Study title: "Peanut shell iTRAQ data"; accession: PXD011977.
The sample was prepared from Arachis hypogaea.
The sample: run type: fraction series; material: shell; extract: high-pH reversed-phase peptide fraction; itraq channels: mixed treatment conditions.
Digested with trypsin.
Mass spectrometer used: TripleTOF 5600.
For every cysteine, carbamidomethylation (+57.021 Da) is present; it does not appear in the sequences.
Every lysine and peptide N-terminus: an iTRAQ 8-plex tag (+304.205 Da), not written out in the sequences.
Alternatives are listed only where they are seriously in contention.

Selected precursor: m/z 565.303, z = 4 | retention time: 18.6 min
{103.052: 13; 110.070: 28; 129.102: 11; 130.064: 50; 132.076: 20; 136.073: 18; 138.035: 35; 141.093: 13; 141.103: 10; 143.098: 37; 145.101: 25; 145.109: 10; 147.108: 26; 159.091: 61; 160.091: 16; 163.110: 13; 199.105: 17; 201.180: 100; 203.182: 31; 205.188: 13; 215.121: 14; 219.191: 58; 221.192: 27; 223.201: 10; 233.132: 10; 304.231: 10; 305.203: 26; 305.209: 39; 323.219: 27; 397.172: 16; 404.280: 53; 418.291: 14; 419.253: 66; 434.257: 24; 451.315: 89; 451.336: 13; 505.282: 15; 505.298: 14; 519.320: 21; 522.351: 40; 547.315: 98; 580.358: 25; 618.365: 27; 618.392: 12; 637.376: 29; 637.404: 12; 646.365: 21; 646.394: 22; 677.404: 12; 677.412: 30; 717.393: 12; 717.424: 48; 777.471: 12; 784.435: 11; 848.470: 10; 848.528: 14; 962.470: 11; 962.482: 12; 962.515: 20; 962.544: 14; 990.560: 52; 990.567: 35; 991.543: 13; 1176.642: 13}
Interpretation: RSGATVNWEEFPEK
ID confidence: 0.90
Elemental formula: C87[13C]14H156N26[15N]2O30 | Intensity explained: 18% | Cleavages seen: 5 of 13 | Measured neutral mass: 2257.183 Da | Stretches of unproven order: R1-N7, E9-F11
Annotated peaks: imm(W) 159.091, whole tag 305.209, y1 451.315, y2 580.358, y3 677.412, b7 990.560, b8 1176.642